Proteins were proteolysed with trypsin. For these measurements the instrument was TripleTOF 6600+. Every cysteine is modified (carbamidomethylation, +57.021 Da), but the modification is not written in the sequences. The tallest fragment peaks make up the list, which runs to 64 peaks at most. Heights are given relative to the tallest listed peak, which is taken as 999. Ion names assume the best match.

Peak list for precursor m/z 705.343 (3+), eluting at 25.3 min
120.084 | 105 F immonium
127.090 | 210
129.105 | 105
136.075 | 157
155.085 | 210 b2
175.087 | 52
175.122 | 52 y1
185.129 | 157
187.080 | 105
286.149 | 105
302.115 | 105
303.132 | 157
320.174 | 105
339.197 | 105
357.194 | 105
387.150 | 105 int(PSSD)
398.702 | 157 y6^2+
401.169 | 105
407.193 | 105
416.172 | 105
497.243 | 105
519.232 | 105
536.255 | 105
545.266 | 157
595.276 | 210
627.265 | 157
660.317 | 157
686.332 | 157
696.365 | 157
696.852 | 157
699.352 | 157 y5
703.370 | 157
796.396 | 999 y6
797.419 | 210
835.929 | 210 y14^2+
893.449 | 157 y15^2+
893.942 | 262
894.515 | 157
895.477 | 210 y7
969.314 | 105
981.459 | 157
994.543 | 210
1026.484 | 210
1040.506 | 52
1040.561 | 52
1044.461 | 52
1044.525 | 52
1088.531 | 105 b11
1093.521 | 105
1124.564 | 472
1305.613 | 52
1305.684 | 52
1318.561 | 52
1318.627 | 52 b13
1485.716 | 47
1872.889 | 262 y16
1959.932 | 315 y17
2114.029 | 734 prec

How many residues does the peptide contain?
The peptide has 19 residues.

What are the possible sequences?
GPSSDSIHLGHMVPFEFTR (confidence 0.99)

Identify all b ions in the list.
b2, b11 and b13.

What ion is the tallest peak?
Ion y6 is the peak at m/z 796.396: the last 6 residues (PFEFTR), charge 1+.

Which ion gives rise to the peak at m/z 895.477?
m/z 895.477 is labelled y7, which refers to the last 7 residues (VPFEFTR), charge 1+.

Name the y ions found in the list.
y1, y5, y6, y7, y14, y15, y16 and y17.